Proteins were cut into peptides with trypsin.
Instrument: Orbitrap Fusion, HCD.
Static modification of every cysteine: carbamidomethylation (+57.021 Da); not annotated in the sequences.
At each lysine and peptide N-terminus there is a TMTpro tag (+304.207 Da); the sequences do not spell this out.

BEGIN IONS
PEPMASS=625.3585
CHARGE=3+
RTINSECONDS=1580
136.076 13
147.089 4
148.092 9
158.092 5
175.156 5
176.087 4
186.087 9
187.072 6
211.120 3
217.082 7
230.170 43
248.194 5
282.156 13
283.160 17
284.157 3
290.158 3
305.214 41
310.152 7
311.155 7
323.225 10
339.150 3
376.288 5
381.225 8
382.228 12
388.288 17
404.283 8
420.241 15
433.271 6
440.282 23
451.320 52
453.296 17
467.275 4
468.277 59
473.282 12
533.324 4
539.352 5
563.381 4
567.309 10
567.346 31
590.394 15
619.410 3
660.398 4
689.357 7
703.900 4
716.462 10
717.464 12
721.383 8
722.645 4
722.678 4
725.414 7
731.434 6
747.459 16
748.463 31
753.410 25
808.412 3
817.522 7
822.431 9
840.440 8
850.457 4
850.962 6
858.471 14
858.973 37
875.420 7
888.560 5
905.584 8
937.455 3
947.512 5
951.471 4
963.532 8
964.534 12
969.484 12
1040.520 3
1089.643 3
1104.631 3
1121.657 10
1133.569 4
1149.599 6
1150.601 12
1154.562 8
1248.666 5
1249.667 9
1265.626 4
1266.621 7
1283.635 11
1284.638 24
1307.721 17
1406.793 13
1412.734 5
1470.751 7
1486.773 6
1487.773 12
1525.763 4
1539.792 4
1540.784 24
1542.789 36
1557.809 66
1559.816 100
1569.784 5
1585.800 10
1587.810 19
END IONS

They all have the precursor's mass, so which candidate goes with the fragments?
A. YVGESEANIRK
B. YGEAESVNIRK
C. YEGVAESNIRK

A.

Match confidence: confident
Assigned peaks: 136.076 is imm Y; 305.214 is whole tag; 440.282 is a1; 451.320 is y1; 453.296 is y5^2; 468.277 is b1; 539.352 is a2; 567.346 is b2; 590.394 is y2-17; 703.900 is y10^2; 725.414 is a4; 753.410 is b4; 817.522 is y4-17; 822.431 is b5-18; 840.440 is b5; 888.560 is y5-17; 905.584 is y5; 951.471 is b6-18; 969.484 is b6; 1040.520 is b7; 1104.631 is y7-17; 1121.657 is y7; 1154.562 is b8; 1307.721 is y9; 1406.793 is y10